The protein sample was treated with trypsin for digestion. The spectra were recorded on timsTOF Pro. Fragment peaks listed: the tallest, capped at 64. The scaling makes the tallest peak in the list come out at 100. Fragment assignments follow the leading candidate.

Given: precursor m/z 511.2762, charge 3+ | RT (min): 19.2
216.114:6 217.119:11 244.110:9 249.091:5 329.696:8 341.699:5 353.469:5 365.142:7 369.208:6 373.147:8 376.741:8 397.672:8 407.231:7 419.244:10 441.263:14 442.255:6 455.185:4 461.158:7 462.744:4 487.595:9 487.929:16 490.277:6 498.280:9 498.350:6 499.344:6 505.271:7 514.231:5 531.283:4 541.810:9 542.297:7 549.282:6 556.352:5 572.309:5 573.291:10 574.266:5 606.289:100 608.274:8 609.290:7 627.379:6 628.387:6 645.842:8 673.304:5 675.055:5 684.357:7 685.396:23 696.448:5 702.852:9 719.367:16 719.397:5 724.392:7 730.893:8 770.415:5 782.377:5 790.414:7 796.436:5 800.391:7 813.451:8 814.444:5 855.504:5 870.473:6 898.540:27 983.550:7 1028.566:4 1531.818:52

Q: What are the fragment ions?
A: 606.29 = y5, 719.37 = y6, 790.41 = y7, 645.84 = y11 2+, 730.89 = y13 2+, 487.60 = y13 3+, 627.38 = b6, 813.45 = b8, 407.23 = b8 2+, 983.55 = b10, 217.12 = y2-NH3, 724.39 = b7-H2O, 684.36 = b13-H2O 2+, 505.27 = precursor-H2O 3+, 1531.82 = precursor

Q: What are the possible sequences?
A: AGLKKEDAIGWESK
Certainty: secure